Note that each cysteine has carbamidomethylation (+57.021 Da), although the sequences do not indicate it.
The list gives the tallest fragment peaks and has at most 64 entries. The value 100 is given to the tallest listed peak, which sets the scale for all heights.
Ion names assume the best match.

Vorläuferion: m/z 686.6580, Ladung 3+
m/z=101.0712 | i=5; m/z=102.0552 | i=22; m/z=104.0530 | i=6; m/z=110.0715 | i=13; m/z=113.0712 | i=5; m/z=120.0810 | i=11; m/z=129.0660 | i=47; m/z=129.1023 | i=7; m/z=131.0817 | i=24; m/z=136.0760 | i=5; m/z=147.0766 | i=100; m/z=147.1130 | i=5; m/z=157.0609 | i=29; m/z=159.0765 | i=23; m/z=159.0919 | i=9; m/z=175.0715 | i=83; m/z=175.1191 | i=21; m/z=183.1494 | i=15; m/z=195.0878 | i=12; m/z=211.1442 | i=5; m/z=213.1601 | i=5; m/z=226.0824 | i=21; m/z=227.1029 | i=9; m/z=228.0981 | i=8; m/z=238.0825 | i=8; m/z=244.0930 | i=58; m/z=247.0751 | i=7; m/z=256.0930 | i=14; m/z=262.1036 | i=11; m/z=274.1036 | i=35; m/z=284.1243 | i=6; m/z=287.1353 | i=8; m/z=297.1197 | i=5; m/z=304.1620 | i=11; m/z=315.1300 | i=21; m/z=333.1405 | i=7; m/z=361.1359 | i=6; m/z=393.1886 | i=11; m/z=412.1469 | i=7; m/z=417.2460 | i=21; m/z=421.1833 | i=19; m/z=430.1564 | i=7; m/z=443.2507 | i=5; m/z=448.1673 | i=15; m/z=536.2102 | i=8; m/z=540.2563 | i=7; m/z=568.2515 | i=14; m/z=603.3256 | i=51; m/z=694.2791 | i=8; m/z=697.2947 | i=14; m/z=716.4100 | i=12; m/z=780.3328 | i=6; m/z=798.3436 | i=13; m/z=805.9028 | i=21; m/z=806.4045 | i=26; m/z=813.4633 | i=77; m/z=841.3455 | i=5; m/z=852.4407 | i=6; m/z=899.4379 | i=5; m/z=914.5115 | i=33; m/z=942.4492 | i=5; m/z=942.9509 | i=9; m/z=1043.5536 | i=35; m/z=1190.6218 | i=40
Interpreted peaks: y1 (175.1191), y2 (304.1620), y3 (417.2460), y4 (603.3256), y5 (716.4100), y6 (813.4633), y7 (914.5115), y8 (1043.5536), y9 (1190.6218), y13^2 (805.9028), y16^2 (942.4492), b2 (175.0715), b3 (262.1036), b4 (333.1405), b5 (448.1673), y2-NH3 (287.1353), b2-H2O (157.0609), b3-H2O (244.0930), b4-H2O (315.1300), b5-H2O (430.1564), a2 (147.0766), int SA-CO (131.0817), int SA (159.0765), int PI-CO (183.1494), int GH (195.0878), int PI (211.1442), int PE (227.1029), int SAD-H2O (256.0930), int SAD (274.1036), int ADP (284.1243), int SSAD (361.1359), int PEGH (421.1833), int PEGHF (568.2515), int PEGHFE (697.2947), immonium E (102.0552), immonium H (110.0715), immonium F (120.0810), immonium W (159.0919), y13^2 isotope (806.4045), y16^2 isotope (942.9509)
What it could be:
1) SSSADPEGHFETPIWIER 99%
Elemental formula: C91H132N24O31; Calculated mass: 2056.9490 Da; Error: +1.5 ppm; Intensity explained: 81%; Cleavages seen: 13 of 17; Residues whose order the peaks leave open: P6-H9

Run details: Taxon: Homo sapiens. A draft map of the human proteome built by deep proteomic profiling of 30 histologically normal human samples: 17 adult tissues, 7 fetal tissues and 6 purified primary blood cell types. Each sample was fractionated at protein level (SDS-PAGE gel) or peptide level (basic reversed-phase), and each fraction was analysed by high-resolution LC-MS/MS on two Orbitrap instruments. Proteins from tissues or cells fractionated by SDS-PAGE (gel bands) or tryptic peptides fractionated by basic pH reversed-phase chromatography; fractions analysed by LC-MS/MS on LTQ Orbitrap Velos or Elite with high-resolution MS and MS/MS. How were the ions fragmented? By HCD.